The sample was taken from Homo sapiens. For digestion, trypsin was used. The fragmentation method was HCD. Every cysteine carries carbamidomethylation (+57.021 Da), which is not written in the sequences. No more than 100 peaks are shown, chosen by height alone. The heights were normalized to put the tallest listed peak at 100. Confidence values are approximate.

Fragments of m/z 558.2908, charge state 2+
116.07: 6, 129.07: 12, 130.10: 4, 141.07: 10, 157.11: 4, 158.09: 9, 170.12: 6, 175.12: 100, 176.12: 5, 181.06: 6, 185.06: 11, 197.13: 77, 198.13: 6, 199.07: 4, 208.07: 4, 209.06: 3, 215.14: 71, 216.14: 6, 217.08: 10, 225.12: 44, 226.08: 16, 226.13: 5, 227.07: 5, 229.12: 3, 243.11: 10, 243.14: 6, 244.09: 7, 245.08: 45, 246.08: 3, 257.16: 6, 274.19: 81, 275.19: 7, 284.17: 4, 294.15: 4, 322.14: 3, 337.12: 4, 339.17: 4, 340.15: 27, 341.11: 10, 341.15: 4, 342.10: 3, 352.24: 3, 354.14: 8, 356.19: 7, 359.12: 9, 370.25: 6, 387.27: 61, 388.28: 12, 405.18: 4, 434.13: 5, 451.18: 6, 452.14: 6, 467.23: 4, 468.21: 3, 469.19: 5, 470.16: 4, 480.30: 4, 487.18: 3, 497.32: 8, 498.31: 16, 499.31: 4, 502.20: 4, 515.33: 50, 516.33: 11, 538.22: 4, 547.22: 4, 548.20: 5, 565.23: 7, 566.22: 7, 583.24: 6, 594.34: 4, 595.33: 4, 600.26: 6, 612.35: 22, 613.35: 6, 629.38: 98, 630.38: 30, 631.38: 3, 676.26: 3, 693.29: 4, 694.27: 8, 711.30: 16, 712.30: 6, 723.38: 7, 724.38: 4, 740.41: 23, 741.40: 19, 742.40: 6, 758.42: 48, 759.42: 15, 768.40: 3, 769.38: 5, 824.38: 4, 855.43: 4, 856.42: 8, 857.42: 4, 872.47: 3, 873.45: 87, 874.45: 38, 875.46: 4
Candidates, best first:
#1 ELN[Deamidated]ENQLVR (near certain, 99%)
Modifications: deamidation on N3
Molecular formula: C46H78N14O18
Precursor mass error: +4.7 ppm
Explained intensity: 78%
From protein: Spindle assembly abnormal protein 6 homolog (SASS6, Q6UVJ0)
Protein positions: 477-485
Protein's organism: Homo sapiens
Peaks accounted for:
m/z 157.11: y1-H2O
m/z 158.09: y1-NH3
m/z 175.12: y1
m/z 176.12: y1 13C
m/z 215.14: a2
m/z 216.14: a2 13C
m/z 217.08: N[Deamidated]E-CO internal
m/z 225.12: b2-H2O
m/z 226.08: EN-H2O internal
m/z 226.13: b2-H2O 13C
m/z 227.07: N[Deamidated]E-H2O internal
m/z 229.12: LN[Deamidated] internal
m/z 243.11: NQ internal
m/z 243.14: b2
m/z 244.09: EN internal
m/z 245.08: N[Deamidated]E internal
m/z 246.08: N[Deamidated]E internal 13C
m/z 257.16: y2-NH3
m/z 274.19: y2
m/z 275.19: y2 13C
m/z 340.15: b3-H2O
m/z 341.11: N[Deamidated]EN-H2O internal
m/z 341.15: b3-H2O 13C
m/z 356.19: NQL internal
m/z 359.12: N[Deamidated]EN internal
m/z 370.25: y3-NH3
m/z 387.27: y3
m/z 388.28: y3 13C
m/z 487.18: N[Deamidated]ENQ internal
m/z 497.32: y4-H2O
m/z 498.31: y4-NH3
m/z 499.31: y4-NH3 13C
m/z 515.33: y4
m/z 516.33: y4 13C
m/z 583.24: b5-H2O
m/z 612.35: y5-NH3
m/z 613.35: y5-NH3 13C
m/z 629.38: y5
m/z 630.38: y5 13C
m/z 631.38: y5 13C2
m/z 711.30: b6-H2O
m/z 712.30: b6-H2O 13C
m/z 740.41: y6-H2O
m/z 741.40: y6-NH3
m/z 742.40: y6-NH3 13C
m/z 758.42: y6
m/z 759.42: y6 13C
m/z 824.38: b7-H2O
m/z 855.43: y7-H2O
m/z 856.42: y7-NH3
m/z 873.45: y7
m/z 874.45: y7 13C
m/z 875.46: y7 13C2